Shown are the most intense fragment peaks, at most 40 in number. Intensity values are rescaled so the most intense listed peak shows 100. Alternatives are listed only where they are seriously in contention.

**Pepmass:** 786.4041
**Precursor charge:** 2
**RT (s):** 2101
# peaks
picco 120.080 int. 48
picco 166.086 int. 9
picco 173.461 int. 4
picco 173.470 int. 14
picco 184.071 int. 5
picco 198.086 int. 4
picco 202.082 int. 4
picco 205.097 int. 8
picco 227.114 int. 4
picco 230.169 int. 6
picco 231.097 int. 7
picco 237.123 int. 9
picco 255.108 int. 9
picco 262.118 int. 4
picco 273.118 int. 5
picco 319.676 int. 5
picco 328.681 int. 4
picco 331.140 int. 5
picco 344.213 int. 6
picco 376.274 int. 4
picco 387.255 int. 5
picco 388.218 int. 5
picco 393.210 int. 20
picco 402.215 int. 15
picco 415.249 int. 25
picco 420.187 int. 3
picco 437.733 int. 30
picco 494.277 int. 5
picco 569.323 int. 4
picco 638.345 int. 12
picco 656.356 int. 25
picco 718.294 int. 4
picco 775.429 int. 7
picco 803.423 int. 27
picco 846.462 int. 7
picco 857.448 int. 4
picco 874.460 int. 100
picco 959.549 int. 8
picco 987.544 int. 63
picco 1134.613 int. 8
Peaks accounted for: [(166.086, "y1 +F"), (237.123, "y2 +A"), (344.213, "b1 +[+229.1629]-N"), (415.249, "b2 +A"), (569.323, "b4 +PG"), (656.356, "b5 +S"), (803.423, "b6 +F"), (874.460, "b7 +A"), (987.544, "b8 +L"), (1134.613, "b9 +F"), (420.187, "y5-H2O"), (638.345, "b5-H2O"), (387.255, "a2"), (775.429, "a6"), (846.462, "a7"), (959.549, "a8"), (184.071, "GGS-H2O internal"), (202.082, "GGS internal"), (205.097, "FG internal"), (262.118, "FGG internal"), (273.118, "GGSA internal"), (120.080, "F immonium"), (230.169, "intact tag")]
Best hit: [+229.1629]-NAPGSFALFGGSAF, 99%
PTMs: a TMT 6/10/11-plex tag on the N-terminus
Formula: C71[13C]4H107N16[15N]O20
Calculated mass: 1570.7983 Da
Matched intensity: 74%
Backbone bonds with an ion: 10 of 13
Organism: Chaetomium thermophilum
Neutral mass: 1570.794 Da
Specificity: one end was not made by the enzyme
Order not shown by the fragments: P3-G4, G10-S12

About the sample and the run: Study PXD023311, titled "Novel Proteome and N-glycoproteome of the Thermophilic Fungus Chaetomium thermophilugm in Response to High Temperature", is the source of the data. Source organism: Thermochaetoides thermophila. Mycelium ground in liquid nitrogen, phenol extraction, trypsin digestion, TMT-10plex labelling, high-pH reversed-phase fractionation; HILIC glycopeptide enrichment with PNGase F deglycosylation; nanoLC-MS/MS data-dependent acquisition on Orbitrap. Conditions of this sample: strain: CGMCC 3.17990; material: mycelium; medium: CCM medium; time: 3 days growth; temperature: 30, 50 and 55 °C mixed in one TMT set; fraction: 3. Digestion: trypsin. Tandem mass spectra were obtained on Q Exactive Plus by means of HCD fragmentation.